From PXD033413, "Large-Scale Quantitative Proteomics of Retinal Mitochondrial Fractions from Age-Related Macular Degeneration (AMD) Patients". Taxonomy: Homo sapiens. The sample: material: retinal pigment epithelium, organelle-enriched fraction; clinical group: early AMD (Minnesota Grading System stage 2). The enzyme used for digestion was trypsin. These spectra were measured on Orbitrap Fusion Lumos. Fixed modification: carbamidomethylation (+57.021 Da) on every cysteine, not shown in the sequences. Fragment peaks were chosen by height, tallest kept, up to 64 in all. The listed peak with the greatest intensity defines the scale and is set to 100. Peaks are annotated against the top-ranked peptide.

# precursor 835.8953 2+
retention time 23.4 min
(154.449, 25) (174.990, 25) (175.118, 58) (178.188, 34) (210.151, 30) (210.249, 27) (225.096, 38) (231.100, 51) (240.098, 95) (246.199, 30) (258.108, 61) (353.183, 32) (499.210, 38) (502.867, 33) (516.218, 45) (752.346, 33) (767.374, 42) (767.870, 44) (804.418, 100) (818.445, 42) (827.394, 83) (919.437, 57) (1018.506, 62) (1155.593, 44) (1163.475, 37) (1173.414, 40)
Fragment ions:
y(1): 175.118
y(7): 804.418
y(8): 919.437
y(9): 1018.506
y(10): 1155.593
y(13)²⁺: 767.374
b(2): 225.096
b(4): 516.218
b(6): 752.346
precursor-NH3²⁺: 827.394
y(13)²⁺ iso1: 767.870
Peptide matches:
1. HSQYHVDGSLEKDR (firm, 99%)
Molecular formula: C70H107N23O25 | Monoisotopic mass: 1669.7808 Da | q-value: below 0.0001 | Protein: Serine/threonine-protein phosphatase PGAM5, mitochondrial (PGAM5, Q96HS1) | Taxon: Homo sapiens | Precursor neutral mass: 1669.776 Da | Order not shown by the fragments: Q3-Y4, G8-D13